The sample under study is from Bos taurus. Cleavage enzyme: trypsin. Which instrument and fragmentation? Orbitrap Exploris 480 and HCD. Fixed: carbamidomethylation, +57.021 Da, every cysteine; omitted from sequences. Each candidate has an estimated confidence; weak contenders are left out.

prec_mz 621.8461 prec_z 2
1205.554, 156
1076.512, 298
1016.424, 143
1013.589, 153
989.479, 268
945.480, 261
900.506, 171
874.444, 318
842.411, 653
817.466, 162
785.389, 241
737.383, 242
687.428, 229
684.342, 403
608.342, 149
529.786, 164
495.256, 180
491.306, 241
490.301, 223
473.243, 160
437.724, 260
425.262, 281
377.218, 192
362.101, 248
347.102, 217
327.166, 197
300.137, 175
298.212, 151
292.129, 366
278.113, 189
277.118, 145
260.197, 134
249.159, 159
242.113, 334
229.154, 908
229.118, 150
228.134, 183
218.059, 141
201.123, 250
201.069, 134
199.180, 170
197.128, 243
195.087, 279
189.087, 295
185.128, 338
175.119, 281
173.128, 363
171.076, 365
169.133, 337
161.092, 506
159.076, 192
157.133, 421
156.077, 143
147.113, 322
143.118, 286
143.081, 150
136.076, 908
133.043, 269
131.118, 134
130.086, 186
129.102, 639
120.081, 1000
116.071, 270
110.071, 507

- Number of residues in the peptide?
  12 residues long.

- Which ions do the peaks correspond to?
  y1 = 147.113 | y5 = 495.256 | y6 = 608.342 | y7 = 737.383 | y8 = 874.444 | y8++ = 437.724 | y9 = 945.480 | y9++ = 473.243 | y10++ = 529.786 | b2 = 185.128 | b3 = 298.212 | y1-H2O = 129.102 | y1-NH3 = 130.086 | a2 = 157.133 | int FGS = 292.129 | Imm-H = 110.071 | Imm-F = 120.081

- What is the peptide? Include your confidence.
  ALLAHEIGFGSK
Assignment confidence: firm, 99%

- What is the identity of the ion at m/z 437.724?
  m/z 437.724 = y8++; the last 8 residues (HEIGFGSK), charge 2+.

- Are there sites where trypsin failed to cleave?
  No missed cleavages.